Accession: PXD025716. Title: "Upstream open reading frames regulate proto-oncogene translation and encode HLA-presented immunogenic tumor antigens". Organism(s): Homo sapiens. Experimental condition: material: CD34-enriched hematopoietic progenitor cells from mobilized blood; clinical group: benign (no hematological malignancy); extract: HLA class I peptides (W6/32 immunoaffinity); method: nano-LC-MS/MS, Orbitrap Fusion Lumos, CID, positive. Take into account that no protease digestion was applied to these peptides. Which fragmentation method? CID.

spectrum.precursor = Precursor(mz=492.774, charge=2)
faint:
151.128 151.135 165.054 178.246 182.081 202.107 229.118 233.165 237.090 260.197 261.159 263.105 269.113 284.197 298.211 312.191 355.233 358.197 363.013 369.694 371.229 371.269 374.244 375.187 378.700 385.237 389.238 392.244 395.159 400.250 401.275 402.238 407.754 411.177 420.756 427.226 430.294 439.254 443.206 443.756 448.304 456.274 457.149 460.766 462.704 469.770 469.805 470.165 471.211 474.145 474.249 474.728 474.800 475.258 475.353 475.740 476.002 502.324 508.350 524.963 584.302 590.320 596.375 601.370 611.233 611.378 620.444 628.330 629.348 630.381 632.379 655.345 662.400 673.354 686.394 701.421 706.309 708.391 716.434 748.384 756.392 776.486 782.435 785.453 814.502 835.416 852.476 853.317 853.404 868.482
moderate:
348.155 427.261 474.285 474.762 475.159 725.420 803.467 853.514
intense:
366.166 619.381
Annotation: y1 at 182.081; y2 at 269.113; a3 at 284.197; b3 at 312.191; y3-H2O at 348.155; y3 at 366.166; b6-H2O at 601.370; b6 at 619.381; y6-H2O at 655.345; y6 at 673.354; b7 at 716.434; y7-H2O at 756.392; b8-H2O at 785.453; b8 at 803.467
Top hit: IPTPPLPSY [near certain, 99%]
Theoretical neutral mass: 983.5328 Da
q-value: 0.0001
Order not shown by the fragments: I1-T3, P4-L6